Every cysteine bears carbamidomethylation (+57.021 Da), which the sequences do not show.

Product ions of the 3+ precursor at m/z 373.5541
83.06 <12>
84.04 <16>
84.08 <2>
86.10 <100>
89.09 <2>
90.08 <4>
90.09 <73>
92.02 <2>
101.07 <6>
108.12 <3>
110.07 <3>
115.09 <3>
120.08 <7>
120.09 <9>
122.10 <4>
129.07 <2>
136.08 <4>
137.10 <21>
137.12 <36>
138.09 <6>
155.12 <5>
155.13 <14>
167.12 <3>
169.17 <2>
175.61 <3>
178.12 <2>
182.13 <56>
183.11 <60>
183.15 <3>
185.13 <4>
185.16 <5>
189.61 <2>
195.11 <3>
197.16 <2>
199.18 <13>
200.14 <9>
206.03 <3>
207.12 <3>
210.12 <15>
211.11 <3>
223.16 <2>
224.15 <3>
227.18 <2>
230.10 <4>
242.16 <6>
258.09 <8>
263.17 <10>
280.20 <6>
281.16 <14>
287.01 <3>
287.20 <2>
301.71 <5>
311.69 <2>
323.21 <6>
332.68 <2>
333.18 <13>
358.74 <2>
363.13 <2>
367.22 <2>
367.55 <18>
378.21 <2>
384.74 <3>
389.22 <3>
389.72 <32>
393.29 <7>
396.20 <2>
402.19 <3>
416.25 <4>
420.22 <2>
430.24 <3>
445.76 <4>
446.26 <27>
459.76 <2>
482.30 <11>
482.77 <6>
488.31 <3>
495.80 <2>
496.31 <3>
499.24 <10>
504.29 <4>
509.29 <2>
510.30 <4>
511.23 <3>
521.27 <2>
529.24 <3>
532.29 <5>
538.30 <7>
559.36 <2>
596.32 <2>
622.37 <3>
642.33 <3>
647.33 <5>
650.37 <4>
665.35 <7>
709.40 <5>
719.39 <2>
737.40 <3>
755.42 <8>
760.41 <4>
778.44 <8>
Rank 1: QVLIR[Label:13C(6)15N(4)]PCSK[Label:13C(6)15N(2)]
Confidence: 0.99
Close rivals: -
PTMs: a heavy SILAC label on R5 and a heavy SILAC label on K9; Chemical formula: C35[13C]12H85N9[15N]6O13S; Error: +0.7 ppm; Matched intensity: 42%; Bond coverage: 8 of 8; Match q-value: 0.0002; Precursor neutral mass: 1117.640 Da
Interpreted peaks:
86.10	L/I immonium
137.12	y1-H2O
389.72	y6^2
446.26	y7^2
367.55	precursor-H2O^3
84.04	Q-NH3 immonium
210.12	b2-H2O
155.13	y1
333.18	y5^2
499.24	y4
200.14	a2
778.44	y6
665.35	y5
393.29	int. LIR[Label:13C(6)15N(4)]
242.16	y2
323.21	b3-H2O
482.77	b8^2
101.07	a1
301.71	b5-H2O^2
430.24	b7-H2O^2
224.15	y2-H2O
211.11	b2-NH3
402.19	y3
495.80	y8^2

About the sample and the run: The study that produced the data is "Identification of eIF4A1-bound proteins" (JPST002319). The specimen is from Homo sapiens. The digestion used trypsin. MS instrument: Q Exactive.